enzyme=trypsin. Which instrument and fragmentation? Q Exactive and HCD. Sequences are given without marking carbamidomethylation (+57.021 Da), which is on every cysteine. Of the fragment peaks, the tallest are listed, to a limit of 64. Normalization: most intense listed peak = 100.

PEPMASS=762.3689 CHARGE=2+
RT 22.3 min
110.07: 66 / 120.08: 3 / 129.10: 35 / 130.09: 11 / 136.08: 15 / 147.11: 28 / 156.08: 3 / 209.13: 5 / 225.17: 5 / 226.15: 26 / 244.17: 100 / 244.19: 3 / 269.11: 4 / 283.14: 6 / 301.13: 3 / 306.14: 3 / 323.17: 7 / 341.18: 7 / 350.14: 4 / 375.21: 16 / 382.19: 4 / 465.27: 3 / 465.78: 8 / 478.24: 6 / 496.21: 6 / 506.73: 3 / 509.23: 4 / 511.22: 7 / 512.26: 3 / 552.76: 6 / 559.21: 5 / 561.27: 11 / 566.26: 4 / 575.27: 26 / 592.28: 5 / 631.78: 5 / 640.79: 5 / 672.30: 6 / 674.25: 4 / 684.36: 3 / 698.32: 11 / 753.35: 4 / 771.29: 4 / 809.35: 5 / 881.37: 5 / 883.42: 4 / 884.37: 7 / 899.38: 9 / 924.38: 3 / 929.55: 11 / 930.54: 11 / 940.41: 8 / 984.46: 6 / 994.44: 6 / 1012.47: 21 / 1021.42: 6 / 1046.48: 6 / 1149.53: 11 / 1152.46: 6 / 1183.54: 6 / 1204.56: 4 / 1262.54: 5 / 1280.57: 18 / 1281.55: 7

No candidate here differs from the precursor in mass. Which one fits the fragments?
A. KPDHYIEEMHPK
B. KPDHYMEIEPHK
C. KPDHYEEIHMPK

The answer is C, KPDHYEEIHMPK. Compare the matched b and y ions: 15 for A, 9 for B and 19 for C.

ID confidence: 0.99
Peaks accounted for:
147.11  y1 +K
244.17  y2 +P
375.21  y3 +M
512.26  y4 +H
883.42  y7 +EEI
1046.48  y8 +Y
1183.54  y9 +H
592.28  y9++
698.32  y11++ +PD
226.15  b2 +KP
341.18  b3 +D
478.24  b4 +H
899.38  b7 +YEE
1012.47  b8 +I
506.73  b8++
1149.53  b9 +H
575.27  b9++
1280.57  b10 +M
640.79  b10++
129.10  y1-H2O
130.09  y1-NH3
1281.55  y10-NH3
209.13  b2-NH3
323.17  b3-H2O
881.37  b7-H2O
566.26  b9-H2O++
1262.54  b10-H2O
631.78  b10-H2O++
753.35  prec-H2O++
269.11  int HM
301.13  int HY
350.14  int PDH
382.19  int IHM
509.23  int EEIH
559.21  int HYEE
771.29  int PDHYEE
110.07  immonium H
136.08  immonium Y